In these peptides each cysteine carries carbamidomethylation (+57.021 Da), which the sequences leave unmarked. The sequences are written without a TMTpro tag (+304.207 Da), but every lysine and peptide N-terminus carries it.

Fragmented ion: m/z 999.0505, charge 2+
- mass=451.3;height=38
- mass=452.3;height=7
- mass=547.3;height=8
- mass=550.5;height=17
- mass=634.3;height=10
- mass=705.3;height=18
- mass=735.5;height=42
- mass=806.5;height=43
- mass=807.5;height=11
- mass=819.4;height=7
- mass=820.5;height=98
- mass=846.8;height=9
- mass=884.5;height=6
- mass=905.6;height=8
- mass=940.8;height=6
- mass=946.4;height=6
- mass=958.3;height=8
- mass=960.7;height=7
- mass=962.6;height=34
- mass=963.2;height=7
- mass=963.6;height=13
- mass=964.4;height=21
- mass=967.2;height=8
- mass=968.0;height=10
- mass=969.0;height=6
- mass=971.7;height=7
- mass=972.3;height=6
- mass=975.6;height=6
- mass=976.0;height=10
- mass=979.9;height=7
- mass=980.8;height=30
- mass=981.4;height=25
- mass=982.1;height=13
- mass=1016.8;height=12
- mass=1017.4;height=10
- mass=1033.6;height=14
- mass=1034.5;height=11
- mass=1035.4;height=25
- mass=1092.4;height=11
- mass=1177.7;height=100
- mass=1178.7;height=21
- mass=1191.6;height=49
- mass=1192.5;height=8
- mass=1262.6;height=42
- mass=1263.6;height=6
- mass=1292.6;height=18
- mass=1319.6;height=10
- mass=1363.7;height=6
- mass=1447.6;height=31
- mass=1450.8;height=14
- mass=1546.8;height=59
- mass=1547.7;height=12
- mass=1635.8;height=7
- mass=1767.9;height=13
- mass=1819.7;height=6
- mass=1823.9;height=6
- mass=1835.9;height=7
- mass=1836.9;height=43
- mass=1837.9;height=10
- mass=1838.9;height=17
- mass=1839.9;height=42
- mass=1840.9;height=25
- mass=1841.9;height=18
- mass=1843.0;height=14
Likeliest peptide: GGQSAN[Deamidated]GSAGVAGQVK (firm)
Molecular formula: C71[13C]14H143N21[15N]4O29
Matched intensity: 67%
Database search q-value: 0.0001
Protein: Phosphate-binding protein (KY5_3809, A0A291QBG6)
Residues: 228-243
Species: Streptomyces formicae
Residues whose order the peaks leave open: G2-Q3, G7-S8
Interpreted peaks:
451.3: y1
452.3: y1 M+1
547.3: b3
550.5: y2
634.3: b4
705.3: b5
735.5: y4
806.5: y5
807.5: y5 M+1
820.5: b6
905.6: y6
946.4: b8-H2O
962.6: y7
964.4: b8
1017.4: b9-H2O
1033.6: y8
1034.5: y8 M+1
1035.4: b9
1092.4: b10
1177.7: y10
1178.7: y10 M+1
1191.6: b11
1192.5: b11 M+1
1262.6: b12
1263.6: b12 M+1
1292.6: y11
1319.6: b13
1363.7: y12
1447.6: b14
1450.8: y13
1546.8: b15
1547.7: b15 M+1
1635.8: y15

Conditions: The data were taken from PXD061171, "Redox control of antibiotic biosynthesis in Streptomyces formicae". The sample comes from Streptomyces formicae. The study examines how the formicamycin biosynthetic gene cluster in Streptomyces formicae is regulated by its pathway-specific regulators, including the redox-sensitive MarR-family repressor ForJ. Whole-cell proteomics compared wild type with a forJ deletion mutant grown on solid medium, using TMT16plex multiplexing with high-pH reversed-phase fractionation. Sample details: material: whole-cell biomass; medium: SFM agar; time: 5 days growth. The enzyme used for digestion was trypsin. These are CID spectra acquired on Orbitrap Eclipse. MS2 resolution: low (0.5 m/z tolerance).